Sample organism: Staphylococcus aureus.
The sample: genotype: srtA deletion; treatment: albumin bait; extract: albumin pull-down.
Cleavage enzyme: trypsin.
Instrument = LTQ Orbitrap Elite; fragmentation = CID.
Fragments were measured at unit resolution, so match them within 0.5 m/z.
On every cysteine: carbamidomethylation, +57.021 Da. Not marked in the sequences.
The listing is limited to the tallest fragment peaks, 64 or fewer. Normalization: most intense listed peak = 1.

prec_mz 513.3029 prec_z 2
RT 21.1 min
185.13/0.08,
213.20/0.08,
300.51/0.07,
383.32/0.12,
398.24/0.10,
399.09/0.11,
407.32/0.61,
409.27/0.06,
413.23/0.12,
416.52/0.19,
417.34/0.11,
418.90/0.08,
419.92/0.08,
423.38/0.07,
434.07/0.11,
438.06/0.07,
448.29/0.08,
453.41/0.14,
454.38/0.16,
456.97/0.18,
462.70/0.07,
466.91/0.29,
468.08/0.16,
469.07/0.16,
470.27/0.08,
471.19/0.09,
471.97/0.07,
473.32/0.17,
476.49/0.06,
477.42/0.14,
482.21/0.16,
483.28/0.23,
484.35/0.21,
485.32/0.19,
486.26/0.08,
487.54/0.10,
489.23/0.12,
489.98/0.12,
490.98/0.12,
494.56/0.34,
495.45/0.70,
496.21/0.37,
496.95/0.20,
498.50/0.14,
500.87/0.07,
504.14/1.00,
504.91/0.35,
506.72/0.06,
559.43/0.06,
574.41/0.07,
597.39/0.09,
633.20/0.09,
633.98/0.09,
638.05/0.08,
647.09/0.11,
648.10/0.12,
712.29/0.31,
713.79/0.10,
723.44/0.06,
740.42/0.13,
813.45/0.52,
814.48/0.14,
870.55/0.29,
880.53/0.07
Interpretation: LVTDLTKVH (prob. 99%)
Modified residues: none
Molecular formula: C46H80N12O14
Error: -0.4 ppm
Cleavages seen: 6 of 8
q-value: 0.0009
Precursor neutral mass: 1024.591 Da
Peptide ends: one end was not made by the enzyme
Fragment annotation: y3 +KVH (383.32), y5 +LT (597.39), y6 +D (712.29), y7 +T (813.45), y7++ (407.32), y8++ +V (456.97), b2 +LV (213.20), b8 (870.55), a2 (185.13), parent-H2O++ (504.14), y7 M+1 (814.48)